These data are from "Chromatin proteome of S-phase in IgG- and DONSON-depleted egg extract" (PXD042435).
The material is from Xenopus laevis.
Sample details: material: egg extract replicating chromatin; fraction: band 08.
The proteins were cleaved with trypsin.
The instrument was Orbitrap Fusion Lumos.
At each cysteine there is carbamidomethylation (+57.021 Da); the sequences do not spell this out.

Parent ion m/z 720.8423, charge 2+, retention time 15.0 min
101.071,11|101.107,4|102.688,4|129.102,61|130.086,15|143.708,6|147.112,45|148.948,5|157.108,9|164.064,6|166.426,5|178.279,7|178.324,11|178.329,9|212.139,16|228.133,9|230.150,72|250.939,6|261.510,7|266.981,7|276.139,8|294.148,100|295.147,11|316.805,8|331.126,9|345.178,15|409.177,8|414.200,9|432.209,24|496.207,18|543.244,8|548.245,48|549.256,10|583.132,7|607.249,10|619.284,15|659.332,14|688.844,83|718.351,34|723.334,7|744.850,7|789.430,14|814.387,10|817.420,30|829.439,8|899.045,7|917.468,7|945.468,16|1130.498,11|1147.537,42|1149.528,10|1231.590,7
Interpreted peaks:
mz,ion
147.112,y1+ +K
294.148,y2+ +M[Oxidation]
409.177,y3+ +D
496.207,y4+ +S
723.334,y6+ +VQ
548.245,b4+
619.284,b5+ +A
718.351,b6+ +V
817.420,b7+ +V
1147.537,b10+ +QSD
129.102,y1-H2O+
130.086,y1-NH3+
230.150,y2-CH4SO+
276.139,y2-H2O+
345.178,y3-CH4SO+
432.209,y4-CH4SO+
659.332,y6-CH4SO+
829.439,y8-CH4SO+
789.430,a7+
688.844,precursor-CH4SO++
228.133,internal VQ
331.126,internal QSD
101.071,immonium Q
101.107,immonium K
Sequence: RFEDAVVQSDM[Oxidation]K
Assignment confidence: 99%
PTMs: oxidation on M11; Chemical formula: C60H97N17O22S; Precursor error: -1.0 ppm; Share of listed intensity explained: 75%; Bond coverage: 8 of 11; Precursor neutral mass: 1439.670 Da